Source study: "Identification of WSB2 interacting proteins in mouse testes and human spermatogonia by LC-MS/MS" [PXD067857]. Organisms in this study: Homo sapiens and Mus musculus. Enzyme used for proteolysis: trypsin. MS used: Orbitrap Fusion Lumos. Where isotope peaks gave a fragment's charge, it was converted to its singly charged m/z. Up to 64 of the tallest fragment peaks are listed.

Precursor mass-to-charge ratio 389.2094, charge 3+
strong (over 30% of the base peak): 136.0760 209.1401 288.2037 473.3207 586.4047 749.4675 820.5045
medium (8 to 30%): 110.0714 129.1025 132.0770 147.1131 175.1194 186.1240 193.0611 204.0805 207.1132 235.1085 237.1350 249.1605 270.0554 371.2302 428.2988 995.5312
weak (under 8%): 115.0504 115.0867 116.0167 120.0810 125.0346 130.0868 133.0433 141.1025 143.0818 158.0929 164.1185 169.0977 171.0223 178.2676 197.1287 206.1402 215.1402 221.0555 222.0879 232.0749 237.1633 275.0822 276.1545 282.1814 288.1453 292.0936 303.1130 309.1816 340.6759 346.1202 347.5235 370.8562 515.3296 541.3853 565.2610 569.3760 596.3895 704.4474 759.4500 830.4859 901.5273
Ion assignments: 175.1194 [y1] | 288.2037 [y2] | 473.3207 [y3] | 237.1633 [y3(2+)] | 586.4047 [y4] | 749.4675 [y5] | 820.5045 [y6] | 275.0822 [b2] | 346.1202 [b3] | 158.0929 [y1-17] | 569.3760 [y4-17] | 115.0867 [internal AA-28] | 143.0818 [internal AA] | 204.0805 [internal C(+57.02)A-28] | 207.1132 [internal AY-28] | 232.0749 [internal C(+57.02)A] | 235.1085 [internal AY] | 303.1130 [internal C(+57.02)AA] | 133.0433 [immonium C(cam)] | 136.0760 [immonium Y]
Assignment: NC(+57.02)AAYLK(+57.02)LR [very likely]
Theoretical neutral mass: 1164.6074 Da
Mass error: -0.8 ppm
Measured neutral mass: 1164.606 Da
Stretches of unproven order: N1-C2